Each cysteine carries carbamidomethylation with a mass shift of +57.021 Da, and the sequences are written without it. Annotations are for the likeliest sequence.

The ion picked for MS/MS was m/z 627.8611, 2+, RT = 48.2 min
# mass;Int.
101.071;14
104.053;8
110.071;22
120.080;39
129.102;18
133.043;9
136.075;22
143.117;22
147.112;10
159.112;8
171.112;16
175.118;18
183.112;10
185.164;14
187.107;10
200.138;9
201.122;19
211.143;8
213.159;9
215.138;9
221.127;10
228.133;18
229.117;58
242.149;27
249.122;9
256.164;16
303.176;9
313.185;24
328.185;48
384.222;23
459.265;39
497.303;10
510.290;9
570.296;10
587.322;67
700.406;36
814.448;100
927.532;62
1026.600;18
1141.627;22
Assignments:
ion	m/z
immonium Q	101.071
y1	175.118
VL-CO internal	185.164
LN-CO internal	200.138
a2	201.122
VL internal	213.159
LN internal	228.133
b2	229.117
IQ internal	242.149
y2	303.176
b3	328.185
y4	459.265
y5-NH3	570.296
y5	587.322
y6	700.406
y7	814.448
y8	927.532
y9	1026.600
y10	1141.627
Call: IDVLNIQGVQR
Chance of being right: 0.99
Other candidates: none
Chemical formula: C54H95N17O17; Error: -1.2 ppm; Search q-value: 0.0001; Observed mass: 1253.708 Da; Order not fixed by the main ion series: G8-V9

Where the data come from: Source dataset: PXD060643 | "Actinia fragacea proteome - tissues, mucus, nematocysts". The sample material stems from Actinia fragacea. Experimental condition: extract: SDT buffer protein extract, trypsin digest. Protease for the digest: trypsin. Measured on Q Exactive HF (HCD).